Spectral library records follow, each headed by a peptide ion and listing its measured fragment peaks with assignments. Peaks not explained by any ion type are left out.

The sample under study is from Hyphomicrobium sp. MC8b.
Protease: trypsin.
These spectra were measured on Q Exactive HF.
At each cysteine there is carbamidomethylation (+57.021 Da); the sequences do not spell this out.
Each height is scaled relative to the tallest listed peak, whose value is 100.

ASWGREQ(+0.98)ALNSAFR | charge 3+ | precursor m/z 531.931
- 175.119 ... 100 "y1"
- 159.092 ... 94 "immonium W"
- 594.298 ... 69 "y5"
- 816.359 ... 52 "b7"
- 480.257 ... 46 "y4"
- 131.081 ... 44 "a2"
- 120.081 ... 37 "immonium F"
- 718.352 ... 34 "y12 2+"
- 158.092 ... 33 "y1-NH3"
- 887.394 ... 27 "b8"
- 625.317 ... 26 "y11 2+"
- 577.273 ... 25 "y5-NH3"
- 159.076 ... 24 "b2"
- 707.384 ... 21 "y6"
- 859.407 ... 20 "a8"
- 788.366 ... 19 "a7"
- 393.222 ... 18 "y3"
- 322.186 ... 18 "y2"
- 112.087 ... 17 "immonium R-NH3"
- 616.806 ... 17 "y11-NH3 2+"
- 202.083 ... 10 "int NS"
Estimated confidence: 95%

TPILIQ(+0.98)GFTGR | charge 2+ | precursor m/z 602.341
- 86.097 ... 100 "immonium L/I"
- 892.488 ... 45 "y8"
- 183.149 ... 43 "int PI-CO"
- 779.407 ... 29 "y7"
- 537.278 ... 28 "y5"
- 666.320 ... 26 "y6"
- 171.112 ... 24 "a2"
- 211.144 ... 22 "int PI"
- 199.108 ... 20 "b2"
- 312.191 ... 17 "b3"
- 120.081 ... 17 "immonium F"
- 199.181 ... 15 "int IL-CO"
- 175.119 ... 14 "y1"
- 324.228 ... 10 "int PIL"
- 316.161 ... 8 "y3-NH3"
- 294.179 ... 5 "b3-H2O"
- 227.174 ... 5 "int IL"
- 158.092 ... 5 "y1-NH3"
- 425.275 ... 4 "b4"
- 397.282 ... 3 "a4"
Estimated confidence: 99%